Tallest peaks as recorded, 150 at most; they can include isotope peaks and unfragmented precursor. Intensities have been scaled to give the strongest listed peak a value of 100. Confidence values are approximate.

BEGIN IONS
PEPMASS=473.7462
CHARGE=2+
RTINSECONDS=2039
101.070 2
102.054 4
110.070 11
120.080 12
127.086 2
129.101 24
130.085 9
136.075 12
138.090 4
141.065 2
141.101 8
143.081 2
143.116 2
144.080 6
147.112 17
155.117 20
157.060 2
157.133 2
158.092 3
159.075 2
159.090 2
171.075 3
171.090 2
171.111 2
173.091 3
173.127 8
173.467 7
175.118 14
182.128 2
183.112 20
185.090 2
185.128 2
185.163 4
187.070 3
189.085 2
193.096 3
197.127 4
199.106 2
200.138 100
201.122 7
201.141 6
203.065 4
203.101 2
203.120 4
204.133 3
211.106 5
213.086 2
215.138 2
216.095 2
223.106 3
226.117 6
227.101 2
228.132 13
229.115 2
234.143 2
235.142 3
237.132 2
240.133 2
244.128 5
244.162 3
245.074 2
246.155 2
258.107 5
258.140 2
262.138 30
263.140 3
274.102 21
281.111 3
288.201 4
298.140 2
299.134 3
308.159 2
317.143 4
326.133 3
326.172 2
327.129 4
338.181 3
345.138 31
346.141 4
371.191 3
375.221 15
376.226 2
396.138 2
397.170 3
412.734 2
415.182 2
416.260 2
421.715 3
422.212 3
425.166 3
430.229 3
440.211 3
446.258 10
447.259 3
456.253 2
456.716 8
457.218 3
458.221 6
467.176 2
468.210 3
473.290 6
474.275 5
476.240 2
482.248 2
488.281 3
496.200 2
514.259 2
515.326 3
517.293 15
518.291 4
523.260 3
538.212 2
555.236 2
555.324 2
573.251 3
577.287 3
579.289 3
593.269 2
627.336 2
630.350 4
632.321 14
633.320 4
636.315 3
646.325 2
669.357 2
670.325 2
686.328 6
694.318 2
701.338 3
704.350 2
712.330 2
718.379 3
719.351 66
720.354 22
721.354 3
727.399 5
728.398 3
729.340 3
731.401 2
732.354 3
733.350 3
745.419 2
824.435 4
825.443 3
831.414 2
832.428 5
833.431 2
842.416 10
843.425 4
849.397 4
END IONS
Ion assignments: [(147.112, "y1"), (262.138, "y2"), (375.221, "y3"), (446.258, "y4"), (517.293, "y5"), (632.321, "y6"), (719.351, "y7"), (832.428, "y8"), (228.132, "b2"), (129.101, "y1-H2O"), (130.085, "y1-NH3"), (244.128, "y2-H2O"), (701.338, "y7-H2O"), (211.106, "b2-NH3"), (298.140, "b3-NH3"), (555.236, "b6-NH3"), (200.138, "a2"), (143.081, "int. AA"), (157.133, "int. AI-CO"), (159.075, "int. DA-CO"), (173.127, "int. LS-CO"), (183.112, "int. LS-H2O"), (185.128, "int. AI"), (187.070, "int. DA"), (201.122, "int. LS"), (203.065, "int. SD"), (229.115, "int. ID"), (258.107, "int. DAA"), (274.102, "int. SDA"), (345.138, "int. SDAA"), (371.191, "int. DAAI"), (201.141, "a2 isotope"), (263.140, "y2 isotope"), (346.141, "int. SDAA isotope"), (376.226, "y3 isotope"), (447.259, "y4 isotope"), (633.320, "y6 isotope"), (720.354, "y7 isotope"), (721.354, "y7 2nd isotope"), (833.431, "y8 isotope")]
Proposed sequence: NLSDAAIDK, secure
Calculated mass: 945.4767 Da; Backbone bonds with an ion: 8 of 8; Observed mass: 945.478 Da; Residues whose order the peaks leave open: none

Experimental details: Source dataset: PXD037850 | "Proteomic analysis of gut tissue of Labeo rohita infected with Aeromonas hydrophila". This sample is of Labeo rohita origin. Experimental condition: material: intestine tissue; treatment: vehicle (PBS injection); time: 48 hours post infection. Enzymatic digestion was performed using trypsin. Tandem mass spectra were obtained on Orbitrap Fusion by means of HCD fragmentation.